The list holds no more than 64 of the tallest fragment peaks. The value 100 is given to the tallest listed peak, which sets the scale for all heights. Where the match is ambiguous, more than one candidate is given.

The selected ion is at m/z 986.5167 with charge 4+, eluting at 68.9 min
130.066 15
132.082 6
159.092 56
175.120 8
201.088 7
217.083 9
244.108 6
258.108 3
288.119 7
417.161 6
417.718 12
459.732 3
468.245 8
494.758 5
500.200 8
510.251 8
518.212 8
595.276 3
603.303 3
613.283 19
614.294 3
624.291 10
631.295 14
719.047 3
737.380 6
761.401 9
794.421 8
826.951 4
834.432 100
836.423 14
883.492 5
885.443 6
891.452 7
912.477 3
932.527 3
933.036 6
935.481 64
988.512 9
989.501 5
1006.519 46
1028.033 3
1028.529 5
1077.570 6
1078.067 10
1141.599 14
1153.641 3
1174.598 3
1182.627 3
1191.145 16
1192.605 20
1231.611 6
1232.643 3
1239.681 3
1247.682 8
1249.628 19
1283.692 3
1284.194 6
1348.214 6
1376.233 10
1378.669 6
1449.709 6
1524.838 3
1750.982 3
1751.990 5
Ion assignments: 175.120 -> y1+ +R; 510.251 -> y4+ +GFM; 624.291 -> y5+ +N; 737.380 -> y6+ +L; 834.432 -> y7+ +P; 417.718 -> y7++; 935.481 -> y8+ +T; 468.245 -> y8++; 1006.519 -> y9+ +A; 1192.605 -> y10+ +W; 1249.628 -> y11+ +G; 1378.669 -> y12+ +E; 1449.709 -> y13+ +A; 217.083 -> b2+ +TD; 288.119 -> b3+ +A; 417.161 -> b4+ +E; 518.212 -> b5+ +T; 631.295 -> b6+ +L; 912.477 -> b9+ +PAL; 1153.641 -> b11+ +KI; 1028.033 -> b18++; 1077.570 -> b19++ +V; 1141.599 -> b20++ +Q; 761.401 -> b20+++; 1191.145 -> b21++ +V; 794.421 -> b21+++; 1247.682 -> b22++ +L; 1376.233 -> b25++ +AEG; 459.732 -> y8-NH3++; 988.512 -> y9-H2O+; 989.501 -> y9-NH3+; 494.758 -> y9-H2O++; 1174.598 -> y10-H2O+; 1231.611 -> y11-H2O+; 500.200 -> b5-H2O+; 613.283 -> b6-H2O+; 1182.627 -> b21-NH3++; 603.303 -> a6+; 201.088 -> int AE; 244.108 -> int GW; 258.108 -> int AEG; 159.092 -> W immonium; 1028.529 -> b18++ M+1; 1078.067 -> b19++ M+1
Peptide call: TDAETLPALKINKVDMQWVQVLAEGWATPLNGFMR
Match confidence: very strong
PTMs: none | Molecular formula: C178H280N46O51S2 | Precursor error: +5.2 ppm | Explained intensity: 85% | Backbone bonds with an ion: 22 of 34 | Taxon: Homo sapiens | Observed mass: 3942.038 Da | Residues the ladder does not order: T1-D2, P7-L9, K10-I11, N12-W18, G32-M34

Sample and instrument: organism=Homo sapiens. Proteolysis was carried out with trypsin. The method of fragmentation was HCD.